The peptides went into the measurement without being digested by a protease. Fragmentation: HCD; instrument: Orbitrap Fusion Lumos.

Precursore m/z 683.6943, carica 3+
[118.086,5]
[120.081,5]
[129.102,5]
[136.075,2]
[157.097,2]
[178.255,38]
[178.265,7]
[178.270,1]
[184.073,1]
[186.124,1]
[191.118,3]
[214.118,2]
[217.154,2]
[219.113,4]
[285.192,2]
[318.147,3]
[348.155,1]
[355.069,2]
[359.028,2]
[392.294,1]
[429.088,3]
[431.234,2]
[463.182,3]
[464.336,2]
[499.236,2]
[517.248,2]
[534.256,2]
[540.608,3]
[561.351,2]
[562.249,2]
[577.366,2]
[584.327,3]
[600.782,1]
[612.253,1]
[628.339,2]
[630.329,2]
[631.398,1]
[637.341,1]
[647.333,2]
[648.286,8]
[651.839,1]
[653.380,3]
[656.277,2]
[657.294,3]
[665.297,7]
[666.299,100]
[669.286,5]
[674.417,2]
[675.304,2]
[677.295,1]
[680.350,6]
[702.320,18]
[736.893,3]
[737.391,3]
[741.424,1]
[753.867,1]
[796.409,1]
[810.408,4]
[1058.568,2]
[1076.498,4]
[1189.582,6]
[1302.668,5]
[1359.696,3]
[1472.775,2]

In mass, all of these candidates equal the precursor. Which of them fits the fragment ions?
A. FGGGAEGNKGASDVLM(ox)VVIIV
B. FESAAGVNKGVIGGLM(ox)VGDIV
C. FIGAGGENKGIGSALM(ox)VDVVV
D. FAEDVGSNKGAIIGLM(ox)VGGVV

D
The b and y ions that match come to 2 for A, 1 for B, 3 for C and 15 for D.

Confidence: secure, 99%
Peak annotations:
118.086: y1
217.154: y2
219.113: b2
348.155: b3
463.182: b4
562.249: b5
1076.498: b11
1189.582: b12
1302.668: b13
651.839: b13^2
1359.696: b14
680.350: b14^2
1472.775: b15
736.893: b15^2
810.408: b16^2
191.118: a2
534.256: a5
120.081: F immonium
737.391: b15^2 isotope